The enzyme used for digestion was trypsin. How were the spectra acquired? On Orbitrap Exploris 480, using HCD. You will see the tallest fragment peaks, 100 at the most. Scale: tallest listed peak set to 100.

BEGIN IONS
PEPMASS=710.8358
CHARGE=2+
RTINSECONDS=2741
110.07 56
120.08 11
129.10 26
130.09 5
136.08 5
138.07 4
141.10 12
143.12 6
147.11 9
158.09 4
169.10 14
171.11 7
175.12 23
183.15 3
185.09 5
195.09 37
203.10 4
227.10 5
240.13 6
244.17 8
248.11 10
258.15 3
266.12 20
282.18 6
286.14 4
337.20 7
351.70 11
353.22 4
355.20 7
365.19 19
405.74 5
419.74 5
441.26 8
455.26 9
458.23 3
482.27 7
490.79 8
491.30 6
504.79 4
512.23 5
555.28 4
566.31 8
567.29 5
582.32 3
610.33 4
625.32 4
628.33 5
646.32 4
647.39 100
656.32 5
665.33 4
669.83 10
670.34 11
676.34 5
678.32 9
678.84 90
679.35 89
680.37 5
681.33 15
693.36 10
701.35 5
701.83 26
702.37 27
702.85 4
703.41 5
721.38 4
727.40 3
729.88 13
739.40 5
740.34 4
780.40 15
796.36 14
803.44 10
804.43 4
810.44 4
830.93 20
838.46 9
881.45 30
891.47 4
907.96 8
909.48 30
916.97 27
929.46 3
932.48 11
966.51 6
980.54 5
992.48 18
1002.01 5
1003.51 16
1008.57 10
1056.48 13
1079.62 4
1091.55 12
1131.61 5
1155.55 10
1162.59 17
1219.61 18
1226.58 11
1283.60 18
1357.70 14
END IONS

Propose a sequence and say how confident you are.
HGAVM[Oxidation]IDNSSAFR, 0.99

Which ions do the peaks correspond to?
imm H: 110.07
imm F: 120.08
y1-NH3: 158.09
y1: 175.12
b2: 195.09
b3-H2O: 248.11
b3: 266.12
a4: 337.20
b4: 365.19
b5: 512.23
y5: 567.29
b6: 625.32
b7-CH4SO: 676.34
parent-CH4SO^2: 678.84
y6: 681.33
parent-H2O^2: 701.83
b7: 740.34
y7: 796.36
y9-CH4SO: 992.48
y9: 1056.48
y10-CH4SO: 1091.55
y10: 1155.55
y11-CH4SO: 1162.59
y12-CH4SO: 1219.61
y11: 1226.58
y12: 1283.60

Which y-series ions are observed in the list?
y1, y5, y6, y7, y9, y10, y11 and y12.

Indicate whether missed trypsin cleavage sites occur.
No missed cleavages.